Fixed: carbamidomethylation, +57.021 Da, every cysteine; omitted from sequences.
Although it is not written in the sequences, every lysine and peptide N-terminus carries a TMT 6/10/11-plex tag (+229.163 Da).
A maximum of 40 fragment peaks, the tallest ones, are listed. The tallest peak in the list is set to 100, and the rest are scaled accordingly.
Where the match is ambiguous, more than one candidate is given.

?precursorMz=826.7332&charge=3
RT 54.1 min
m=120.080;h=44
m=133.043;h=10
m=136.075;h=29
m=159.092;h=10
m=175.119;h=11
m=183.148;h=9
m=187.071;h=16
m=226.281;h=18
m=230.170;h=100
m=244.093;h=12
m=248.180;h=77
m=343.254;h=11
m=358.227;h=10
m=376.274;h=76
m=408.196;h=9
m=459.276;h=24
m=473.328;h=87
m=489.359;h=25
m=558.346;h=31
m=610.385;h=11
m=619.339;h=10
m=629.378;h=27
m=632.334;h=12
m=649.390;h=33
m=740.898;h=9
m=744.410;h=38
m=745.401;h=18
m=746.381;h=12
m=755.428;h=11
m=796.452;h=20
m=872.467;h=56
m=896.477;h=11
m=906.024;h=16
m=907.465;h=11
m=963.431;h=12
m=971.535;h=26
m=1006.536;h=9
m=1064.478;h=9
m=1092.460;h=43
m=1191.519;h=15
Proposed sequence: LCENCGEVFSEQFCLK
How sure: 0.99
PTMs: only the fixed ones | Chemical formula: C101[13C]8H170N24[15N]2O33S3 | Theoretical neutral mass: 2477.1795 Da | Precursor mass error: -0.7 ppm | Explained intensity: 41% | Backbone bonds with an ion: 10 of 15 | Source protein: Zinc finger protein 562 (ZNF562, Q6V9R5) | Residues: 126-141
Labelled peaks: Imm-F = 120.08; Imm-C(cam) = 133.04; tag ion = 230.17; b1 = 343.25; y1 = 376.27; y2 = 489.36; b3 = 632.33; y3 = 649.39; b4 = 746.38; y4 = 796.45; b6 = 963.43; b7 = 1092.46; b8 = 1191.52

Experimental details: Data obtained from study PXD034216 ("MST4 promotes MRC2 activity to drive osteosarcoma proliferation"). The sample derives from Homo sapiens. Conditions of this sample: strain: SaOS-2; material: osteosarcoma cells; tmt mix: MST4 overexpression and empty vector control, three replicates each. Digested with trypsin. Mass spectrometer Orbitrap Fusion, fragmentation HCD.